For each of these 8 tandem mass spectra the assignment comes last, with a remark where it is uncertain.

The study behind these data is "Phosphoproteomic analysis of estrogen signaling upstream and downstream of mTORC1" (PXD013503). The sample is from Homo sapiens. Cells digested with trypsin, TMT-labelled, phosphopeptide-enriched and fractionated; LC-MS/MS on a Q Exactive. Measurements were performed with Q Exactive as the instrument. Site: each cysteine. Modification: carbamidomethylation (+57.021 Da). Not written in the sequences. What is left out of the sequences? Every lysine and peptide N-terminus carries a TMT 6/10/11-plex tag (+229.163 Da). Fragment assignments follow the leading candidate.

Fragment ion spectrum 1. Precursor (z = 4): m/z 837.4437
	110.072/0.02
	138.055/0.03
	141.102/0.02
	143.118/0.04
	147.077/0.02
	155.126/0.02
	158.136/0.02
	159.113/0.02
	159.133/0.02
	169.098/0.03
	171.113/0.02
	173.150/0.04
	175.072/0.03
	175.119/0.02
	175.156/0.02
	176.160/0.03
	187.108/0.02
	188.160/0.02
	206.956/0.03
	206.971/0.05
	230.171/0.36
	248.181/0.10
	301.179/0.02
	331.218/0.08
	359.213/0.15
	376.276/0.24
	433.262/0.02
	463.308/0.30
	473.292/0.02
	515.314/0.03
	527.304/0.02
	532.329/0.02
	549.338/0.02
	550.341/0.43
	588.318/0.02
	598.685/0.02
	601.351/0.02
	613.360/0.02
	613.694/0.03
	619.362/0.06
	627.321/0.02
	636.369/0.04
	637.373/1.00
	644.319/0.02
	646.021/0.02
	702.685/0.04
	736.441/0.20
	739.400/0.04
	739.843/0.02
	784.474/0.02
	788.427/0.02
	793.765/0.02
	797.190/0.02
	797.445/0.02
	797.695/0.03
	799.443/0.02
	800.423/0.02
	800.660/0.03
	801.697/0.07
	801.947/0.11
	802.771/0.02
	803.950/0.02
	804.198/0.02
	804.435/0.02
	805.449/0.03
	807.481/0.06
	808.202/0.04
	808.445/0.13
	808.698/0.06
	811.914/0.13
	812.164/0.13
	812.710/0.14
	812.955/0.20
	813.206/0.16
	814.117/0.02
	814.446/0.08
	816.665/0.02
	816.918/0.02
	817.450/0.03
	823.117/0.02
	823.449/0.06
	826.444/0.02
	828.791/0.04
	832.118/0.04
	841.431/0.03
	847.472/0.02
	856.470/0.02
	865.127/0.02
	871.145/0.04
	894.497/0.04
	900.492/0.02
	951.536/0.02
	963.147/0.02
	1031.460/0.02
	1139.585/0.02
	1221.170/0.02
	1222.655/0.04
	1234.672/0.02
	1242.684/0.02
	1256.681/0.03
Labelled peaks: no assignments
Peptide matches: no reliable match
Measured neutral mass: 3345.746 Da

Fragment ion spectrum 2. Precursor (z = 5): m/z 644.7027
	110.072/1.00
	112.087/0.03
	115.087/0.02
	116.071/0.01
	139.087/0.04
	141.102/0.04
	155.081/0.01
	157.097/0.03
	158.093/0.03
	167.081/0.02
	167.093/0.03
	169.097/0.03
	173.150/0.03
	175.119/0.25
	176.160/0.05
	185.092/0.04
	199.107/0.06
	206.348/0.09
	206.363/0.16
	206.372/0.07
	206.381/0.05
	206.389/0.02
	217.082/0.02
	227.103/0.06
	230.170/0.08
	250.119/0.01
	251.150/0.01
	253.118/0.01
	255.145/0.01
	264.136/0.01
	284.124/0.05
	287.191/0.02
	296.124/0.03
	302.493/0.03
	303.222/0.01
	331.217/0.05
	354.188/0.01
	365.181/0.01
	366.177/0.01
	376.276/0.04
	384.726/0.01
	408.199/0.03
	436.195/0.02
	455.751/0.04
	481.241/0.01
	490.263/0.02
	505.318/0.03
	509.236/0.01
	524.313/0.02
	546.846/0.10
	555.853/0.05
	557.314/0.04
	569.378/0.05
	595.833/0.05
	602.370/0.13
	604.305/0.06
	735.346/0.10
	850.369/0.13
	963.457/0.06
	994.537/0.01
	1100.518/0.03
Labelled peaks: no assignments
Peptide matches: not identified
Measured neutral mass: 3218.477 Da

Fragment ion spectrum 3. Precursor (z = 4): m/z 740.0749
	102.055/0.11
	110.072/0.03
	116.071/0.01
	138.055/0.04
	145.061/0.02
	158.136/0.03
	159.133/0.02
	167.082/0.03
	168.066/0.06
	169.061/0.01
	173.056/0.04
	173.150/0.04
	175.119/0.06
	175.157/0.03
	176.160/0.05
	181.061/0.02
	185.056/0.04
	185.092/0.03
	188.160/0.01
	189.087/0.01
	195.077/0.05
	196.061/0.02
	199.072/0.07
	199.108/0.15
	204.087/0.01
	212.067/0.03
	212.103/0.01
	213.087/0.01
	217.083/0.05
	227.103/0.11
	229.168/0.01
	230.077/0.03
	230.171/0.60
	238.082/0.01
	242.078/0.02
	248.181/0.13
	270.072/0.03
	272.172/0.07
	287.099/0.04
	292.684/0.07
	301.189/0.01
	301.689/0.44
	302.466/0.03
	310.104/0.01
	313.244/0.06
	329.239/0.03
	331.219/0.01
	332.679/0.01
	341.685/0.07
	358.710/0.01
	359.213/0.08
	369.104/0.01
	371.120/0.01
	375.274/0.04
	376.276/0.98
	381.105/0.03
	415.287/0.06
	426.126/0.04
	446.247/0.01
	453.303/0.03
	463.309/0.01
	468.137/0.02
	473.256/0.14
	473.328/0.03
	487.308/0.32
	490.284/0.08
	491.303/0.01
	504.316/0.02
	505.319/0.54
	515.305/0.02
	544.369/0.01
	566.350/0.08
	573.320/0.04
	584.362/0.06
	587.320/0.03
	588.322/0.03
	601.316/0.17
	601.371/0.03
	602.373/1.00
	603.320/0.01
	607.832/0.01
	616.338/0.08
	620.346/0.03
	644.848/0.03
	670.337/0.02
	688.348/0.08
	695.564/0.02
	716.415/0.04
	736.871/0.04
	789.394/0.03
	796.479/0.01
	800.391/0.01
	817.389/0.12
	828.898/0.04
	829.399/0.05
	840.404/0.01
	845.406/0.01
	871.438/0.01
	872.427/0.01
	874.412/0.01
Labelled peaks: no assignments
Peptide matches: not identified
Measured neutral mass: 2956.270 Da

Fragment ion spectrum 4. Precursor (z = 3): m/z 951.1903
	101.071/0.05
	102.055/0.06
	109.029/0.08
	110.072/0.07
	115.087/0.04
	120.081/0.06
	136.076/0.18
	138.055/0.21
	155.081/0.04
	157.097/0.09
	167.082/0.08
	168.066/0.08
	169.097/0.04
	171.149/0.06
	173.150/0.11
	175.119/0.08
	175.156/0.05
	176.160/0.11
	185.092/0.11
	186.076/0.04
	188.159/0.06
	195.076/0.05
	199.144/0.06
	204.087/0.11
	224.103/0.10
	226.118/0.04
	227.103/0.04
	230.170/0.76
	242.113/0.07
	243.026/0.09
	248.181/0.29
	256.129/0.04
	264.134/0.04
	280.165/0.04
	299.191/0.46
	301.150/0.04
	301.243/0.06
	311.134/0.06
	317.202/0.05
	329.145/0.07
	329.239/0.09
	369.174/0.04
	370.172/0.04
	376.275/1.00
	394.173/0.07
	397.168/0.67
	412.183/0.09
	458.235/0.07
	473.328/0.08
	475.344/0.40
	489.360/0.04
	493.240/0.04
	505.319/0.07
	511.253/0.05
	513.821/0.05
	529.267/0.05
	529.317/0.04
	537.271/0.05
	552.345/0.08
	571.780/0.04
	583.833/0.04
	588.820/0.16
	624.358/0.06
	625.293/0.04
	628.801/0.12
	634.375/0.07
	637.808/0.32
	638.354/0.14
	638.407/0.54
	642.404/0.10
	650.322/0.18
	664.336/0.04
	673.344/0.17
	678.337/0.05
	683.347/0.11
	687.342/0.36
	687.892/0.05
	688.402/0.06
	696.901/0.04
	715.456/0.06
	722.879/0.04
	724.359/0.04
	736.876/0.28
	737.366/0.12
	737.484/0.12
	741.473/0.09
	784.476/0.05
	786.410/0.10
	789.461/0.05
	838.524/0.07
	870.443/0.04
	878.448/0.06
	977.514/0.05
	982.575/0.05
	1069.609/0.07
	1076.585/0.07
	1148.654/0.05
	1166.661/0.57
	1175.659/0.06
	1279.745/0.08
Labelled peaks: 376.275: y1, 475.344: y2, 638.407: y3, 838.524: y5, 982.575: y7, 1069.609: y8, 1166.661: y9, 583.833: y9^2+, 1279.745: y10, 397.168: b1, 650.322: b3, 537.271: b8^2+, 637.808: b10^2+, 687.342: b11^2+, 736.876: b12^2+, 786.410: b13^2+, 1148.654: y9-H2O, 552.345: b3-H3PO4, 493.240: b7-NH3^2+, 571.780: b9-H2O^2+, 588.820: b10-H3PO4^2+, 628.801: b10-H2O^2+, 638.354: b11-H3PO4^2+, 678.337: b11-H2O^2+, 687.892: b12-H3PO4^2+, 369.174: a1, 157.097: SP-CO internal, 167.082: SP-H2O internal, 169.097: PA internal, 171.149: VV-CO internal, 185.092: SP internal, 199.144: VV internal, 224.103: PSG-H2O internal, 242.113: PSG internal, 256.129: PAS internal, 301.150: SNV internal, 329.145: PSGS internal, 370.172: PASN internal, 511.253: PASPAS internal, 529.267: PSGSTV internal, 136.076: Imm-Y, 230.170: whole tag, 688.402: b12-H3PO4^2+ isotope, 737.366: b12^2+ isotope
Peptide matches:
1. S(+79.97)PRPASPASNVVVLPSGSTVYVK at M+1 - 0.85
2. SPRPAS(+79.97)PASNVVVLPSGSTVYVK at M+1 - 0.10
The site of the modification is ambiguous.
Theoretical neutral mass: 2849.5458 Da; Measured neutral mass: 2850.549 Da (M+1 peak); Stretches of unproven order: P2-R3, P4-A8, S9-N10, G17-S18, T19-V20

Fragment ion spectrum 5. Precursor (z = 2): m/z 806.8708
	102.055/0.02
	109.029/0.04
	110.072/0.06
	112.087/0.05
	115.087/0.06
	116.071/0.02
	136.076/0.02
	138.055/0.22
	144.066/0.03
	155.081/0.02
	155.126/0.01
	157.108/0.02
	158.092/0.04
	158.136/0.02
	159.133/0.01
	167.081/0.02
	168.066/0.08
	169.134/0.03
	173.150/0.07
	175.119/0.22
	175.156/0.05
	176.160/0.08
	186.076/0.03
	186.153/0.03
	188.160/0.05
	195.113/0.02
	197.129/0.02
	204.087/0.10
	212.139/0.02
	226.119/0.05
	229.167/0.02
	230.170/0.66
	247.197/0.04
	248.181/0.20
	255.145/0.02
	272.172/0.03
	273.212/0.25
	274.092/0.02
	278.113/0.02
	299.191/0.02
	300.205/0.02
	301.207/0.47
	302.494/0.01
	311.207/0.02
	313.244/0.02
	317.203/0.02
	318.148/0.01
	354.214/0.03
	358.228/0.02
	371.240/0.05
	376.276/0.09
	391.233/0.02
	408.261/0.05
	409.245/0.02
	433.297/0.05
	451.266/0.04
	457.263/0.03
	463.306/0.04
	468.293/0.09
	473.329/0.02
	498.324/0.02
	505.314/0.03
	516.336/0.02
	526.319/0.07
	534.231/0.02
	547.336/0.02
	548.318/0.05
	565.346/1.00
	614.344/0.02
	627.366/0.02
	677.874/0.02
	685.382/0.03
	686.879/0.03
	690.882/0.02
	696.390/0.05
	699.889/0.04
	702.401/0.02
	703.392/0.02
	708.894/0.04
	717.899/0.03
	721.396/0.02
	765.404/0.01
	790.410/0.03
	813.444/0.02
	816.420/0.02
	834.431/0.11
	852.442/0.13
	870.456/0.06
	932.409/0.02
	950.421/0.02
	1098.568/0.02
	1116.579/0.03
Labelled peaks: 175.119: y1, 371.240: y3, 468.293: y4, 565.346: y5, 301.207: b1, 526.319: b3, 627.366: b4, 157.108: y1-H2O, 158.092: y1-NH3, 354.214: y3-NH3, 451.266: y4-NH3, 548.318: y5-NH3, 721.396: y7-H3PO4, 696.390: b5-H3PO4, 950.421: b7-H3PO4, 273.212: a1, 498.324: a3, 169.134: PV-CO internal, 195.113: PP internal, 197.129: PV internal, 226.119: PQ internal, 391.233: PPPV internal, 112.087: Imm-R-NH3, 230.170: whole tag
Peptide matches:
1. APQTS(+79.97)SS(+79.97)PPPVR - 0.80
2. APQTS(+79.97)S(+79.97)SPPPVR - 0.10
The site of the modification is ambiguous.
Measured neutral mass: 1611.727 Da

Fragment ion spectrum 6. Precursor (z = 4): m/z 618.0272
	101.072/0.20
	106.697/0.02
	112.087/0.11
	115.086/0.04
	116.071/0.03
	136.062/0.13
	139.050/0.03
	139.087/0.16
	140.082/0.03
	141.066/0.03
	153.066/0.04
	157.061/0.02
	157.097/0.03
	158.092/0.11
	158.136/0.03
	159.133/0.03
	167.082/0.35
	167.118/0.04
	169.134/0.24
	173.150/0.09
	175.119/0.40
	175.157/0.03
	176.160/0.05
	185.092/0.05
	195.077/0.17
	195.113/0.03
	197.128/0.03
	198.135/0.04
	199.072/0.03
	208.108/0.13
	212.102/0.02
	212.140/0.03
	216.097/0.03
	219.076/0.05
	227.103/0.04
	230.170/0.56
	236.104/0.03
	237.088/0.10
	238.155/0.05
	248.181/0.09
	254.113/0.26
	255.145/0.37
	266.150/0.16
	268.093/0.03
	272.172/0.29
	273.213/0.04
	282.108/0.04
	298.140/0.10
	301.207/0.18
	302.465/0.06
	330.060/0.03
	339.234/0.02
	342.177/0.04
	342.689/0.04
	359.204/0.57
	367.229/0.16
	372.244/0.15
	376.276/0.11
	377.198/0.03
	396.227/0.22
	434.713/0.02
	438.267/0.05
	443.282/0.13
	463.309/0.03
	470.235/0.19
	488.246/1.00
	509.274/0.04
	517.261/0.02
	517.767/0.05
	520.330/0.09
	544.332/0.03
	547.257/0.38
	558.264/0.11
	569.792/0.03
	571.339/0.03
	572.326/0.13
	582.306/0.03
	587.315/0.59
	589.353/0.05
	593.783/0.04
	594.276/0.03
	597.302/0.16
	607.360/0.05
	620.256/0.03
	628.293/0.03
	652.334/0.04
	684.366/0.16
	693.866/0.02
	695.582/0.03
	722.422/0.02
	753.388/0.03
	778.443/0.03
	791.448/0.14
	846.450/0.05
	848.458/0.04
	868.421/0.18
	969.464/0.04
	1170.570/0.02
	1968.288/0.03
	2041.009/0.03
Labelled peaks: no assignments
Peptide matches: none found
Measured neutral mass: 2468.080 Da

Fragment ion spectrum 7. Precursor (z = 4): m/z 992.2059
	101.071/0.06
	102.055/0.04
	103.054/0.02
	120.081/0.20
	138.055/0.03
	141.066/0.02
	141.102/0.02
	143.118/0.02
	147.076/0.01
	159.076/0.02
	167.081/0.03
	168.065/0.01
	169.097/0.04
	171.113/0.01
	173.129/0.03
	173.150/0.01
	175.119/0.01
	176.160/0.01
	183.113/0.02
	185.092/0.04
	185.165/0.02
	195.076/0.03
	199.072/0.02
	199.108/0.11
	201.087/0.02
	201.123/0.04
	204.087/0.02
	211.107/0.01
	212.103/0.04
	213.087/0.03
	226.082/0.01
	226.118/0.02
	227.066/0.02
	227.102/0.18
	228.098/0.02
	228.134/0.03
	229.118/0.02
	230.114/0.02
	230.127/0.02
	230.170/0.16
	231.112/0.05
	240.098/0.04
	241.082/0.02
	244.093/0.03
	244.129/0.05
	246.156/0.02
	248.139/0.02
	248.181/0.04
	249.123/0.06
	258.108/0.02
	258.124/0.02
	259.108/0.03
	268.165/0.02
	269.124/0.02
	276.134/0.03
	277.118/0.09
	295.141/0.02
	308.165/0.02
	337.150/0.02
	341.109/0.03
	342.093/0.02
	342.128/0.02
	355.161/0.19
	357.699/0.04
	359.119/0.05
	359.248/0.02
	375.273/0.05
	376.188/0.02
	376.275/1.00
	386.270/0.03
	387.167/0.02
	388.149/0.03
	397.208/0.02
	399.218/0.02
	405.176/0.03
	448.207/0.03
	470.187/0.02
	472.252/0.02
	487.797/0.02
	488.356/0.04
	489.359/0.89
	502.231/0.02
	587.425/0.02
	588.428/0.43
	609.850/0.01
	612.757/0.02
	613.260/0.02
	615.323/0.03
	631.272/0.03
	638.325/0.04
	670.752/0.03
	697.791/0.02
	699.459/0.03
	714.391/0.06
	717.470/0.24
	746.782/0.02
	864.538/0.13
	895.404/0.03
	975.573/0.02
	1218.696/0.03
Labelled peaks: no assignments
Peptide matches: not identified
Measured neutral mass: 3964.794 Da

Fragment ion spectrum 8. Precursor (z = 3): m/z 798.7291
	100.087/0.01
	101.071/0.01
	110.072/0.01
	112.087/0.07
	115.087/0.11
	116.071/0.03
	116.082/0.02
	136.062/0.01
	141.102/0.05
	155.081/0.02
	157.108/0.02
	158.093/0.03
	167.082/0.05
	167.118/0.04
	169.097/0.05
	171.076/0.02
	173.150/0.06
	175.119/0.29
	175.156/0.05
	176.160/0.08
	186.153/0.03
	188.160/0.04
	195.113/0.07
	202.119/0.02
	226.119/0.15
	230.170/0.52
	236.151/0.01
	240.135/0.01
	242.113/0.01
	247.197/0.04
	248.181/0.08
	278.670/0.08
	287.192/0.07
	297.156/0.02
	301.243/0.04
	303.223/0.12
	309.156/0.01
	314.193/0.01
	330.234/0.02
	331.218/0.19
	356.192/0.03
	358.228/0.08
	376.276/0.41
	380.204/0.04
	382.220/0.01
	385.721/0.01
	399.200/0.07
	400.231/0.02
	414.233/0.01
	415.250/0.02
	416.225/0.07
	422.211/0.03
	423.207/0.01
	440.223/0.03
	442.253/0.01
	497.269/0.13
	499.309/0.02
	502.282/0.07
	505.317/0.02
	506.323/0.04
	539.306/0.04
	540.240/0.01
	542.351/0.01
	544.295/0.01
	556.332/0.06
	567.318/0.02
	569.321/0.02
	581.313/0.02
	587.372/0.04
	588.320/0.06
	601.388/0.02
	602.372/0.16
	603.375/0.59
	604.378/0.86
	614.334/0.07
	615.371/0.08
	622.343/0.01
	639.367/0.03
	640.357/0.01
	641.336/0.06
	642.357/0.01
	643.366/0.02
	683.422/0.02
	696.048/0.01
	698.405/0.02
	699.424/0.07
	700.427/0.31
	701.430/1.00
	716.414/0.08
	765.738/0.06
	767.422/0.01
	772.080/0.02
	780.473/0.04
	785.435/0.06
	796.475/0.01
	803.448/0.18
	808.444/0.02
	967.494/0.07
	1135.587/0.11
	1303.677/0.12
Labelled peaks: no assignments
Peptide matches: none found
Measured neutral mass: 2393.165 Da